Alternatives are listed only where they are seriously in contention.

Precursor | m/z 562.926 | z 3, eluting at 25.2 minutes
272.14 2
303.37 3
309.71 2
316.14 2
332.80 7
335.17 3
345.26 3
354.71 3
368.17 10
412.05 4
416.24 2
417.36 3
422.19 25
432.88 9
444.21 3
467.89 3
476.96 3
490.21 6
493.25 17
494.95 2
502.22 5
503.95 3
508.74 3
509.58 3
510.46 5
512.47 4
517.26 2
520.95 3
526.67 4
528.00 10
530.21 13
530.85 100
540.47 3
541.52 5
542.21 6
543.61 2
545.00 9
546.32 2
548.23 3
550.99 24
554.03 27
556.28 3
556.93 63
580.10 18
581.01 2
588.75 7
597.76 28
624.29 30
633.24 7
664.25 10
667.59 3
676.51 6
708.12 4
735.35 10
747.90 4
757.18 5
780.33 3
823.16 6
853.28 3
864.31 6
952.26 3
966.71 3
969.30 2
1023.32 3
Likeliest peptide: (+229.16)-SM(+15.99)TVAEDQSASC(+57.02)R
ID confidence: 99%
Modified residues: a TMT 6/10/11-plex tag on the N-terminus, oxidation on M2 and carbamidomethylation on C12 | Theoretical neutral mass: 1685.7552 Da | Intensity explained: 49% | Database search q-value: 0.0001
Matched peaks: y2 = 335.17 | y6++ = 354.71 | b5++ = 368.17 | y7++ = 412.05 | y3 = 422.19 | b6++ = 432.88 | y4 = 493.25 | b8++ = 554.03 | prec-H2O+++ = 556.93 | y5 = 580.10 | y5 13C = 581.01 | b9++ = 597.76 | b10-H2O++ = 624.29 | b4 = 664.25 | y6 = 708.12 | b5 = 735.35 | y7 = 823.16 | b6 = 864.31 | y8 = 952.26 | y9 = 1023.32

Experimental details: Sampled organism(s): Mus musculus. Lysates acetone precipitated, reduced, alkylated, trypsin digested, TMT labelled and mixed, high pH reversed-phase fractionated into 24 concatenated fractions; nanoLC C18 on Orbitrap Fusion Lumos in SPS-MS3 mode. The peptides result from digestion with trypsin. Fragmented by CID. Fragment tolerance: 0.5 m/z.